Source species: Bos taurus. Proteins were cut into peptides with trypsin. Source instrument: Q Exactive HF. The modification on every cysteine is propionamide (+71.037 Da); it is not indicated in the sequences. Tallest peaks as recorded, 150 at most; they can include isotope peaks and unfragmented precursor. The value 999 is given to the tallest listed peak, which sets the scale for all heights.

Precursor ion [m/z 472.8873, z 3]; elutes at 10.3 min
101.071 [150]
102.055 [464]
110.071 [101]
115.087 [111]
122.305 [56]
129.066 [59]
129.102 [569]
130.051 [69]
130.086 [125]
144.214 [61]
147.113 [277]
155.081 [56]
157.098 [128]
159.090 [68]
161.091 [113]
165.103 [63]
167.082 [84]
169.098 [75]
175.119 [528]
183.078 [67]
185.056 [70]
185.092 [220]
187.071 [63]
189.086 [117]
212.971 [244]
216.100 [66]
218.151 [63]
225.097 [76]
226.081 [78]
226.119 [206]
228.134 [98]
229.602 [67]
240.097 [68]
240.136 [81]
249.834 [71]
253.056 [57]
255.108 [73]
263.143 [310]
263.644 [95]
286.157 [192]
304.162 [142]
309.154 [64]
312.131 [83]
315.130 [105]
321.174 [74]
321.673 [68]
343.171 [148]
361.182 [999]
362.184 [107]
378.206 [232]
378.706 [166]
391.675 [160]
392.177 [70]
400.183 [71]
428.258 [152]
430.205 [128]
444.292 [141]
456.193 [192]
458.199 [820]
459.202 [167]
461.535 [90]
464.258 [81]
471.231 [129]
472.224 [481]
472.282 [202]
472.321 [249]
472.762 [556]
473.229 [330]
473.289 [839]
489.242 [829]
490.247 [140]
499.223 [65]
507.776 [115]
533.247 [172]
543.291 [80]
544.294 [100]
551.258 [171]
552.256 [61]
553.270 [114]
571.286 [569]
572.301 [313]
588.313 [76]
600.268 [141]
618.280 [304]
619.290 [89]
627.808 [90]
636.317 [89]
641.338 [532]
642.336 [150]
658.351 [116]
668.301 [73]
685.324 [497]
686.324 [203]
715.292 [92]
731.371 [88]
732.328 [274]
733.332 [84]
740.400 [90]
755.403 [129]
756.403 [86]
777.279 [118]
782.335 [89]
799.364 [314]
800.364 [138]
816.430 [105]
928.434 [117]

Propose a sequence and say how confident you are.
  DRGELNNEQGER (very strong, 99%)

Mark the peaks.
175.119 → y1
304.162 → y2
361.182 → y3
489.242 → y4
618.280 → y5
732.328 → y6
458.199 → b4
229.602 → b4++
571.286 → b5
685.324 → b6
343.171 → b6++
799.364 → b7
400.183 → b7++
286.157 → y2-H2O
471.231 → y4-H2O
600.268 → y5-H2O
715.292 → y6-NH3
255.108 → b2-NH3
312.131 → b3-NH3
553.270 → b5-H2O
668.301 → b6-NH3
782.335 → b7-NH3
391.675 → b7-NH3++
456.193 → b8-NH3++
430.205 → a4
543.291 → a5
187.071 → internal GE
228.134 → internal LN
315.130 → internal EQG
101.071 → imm. Q
102.055 → imm. E
362.184 → y3 13C
392.177 → b7-NH3++ 13C
459.202 → b4 13C
490.247 → y4 13C
686.324 → b6 13C
733.332 → y6 13C
800.364 → b7 13C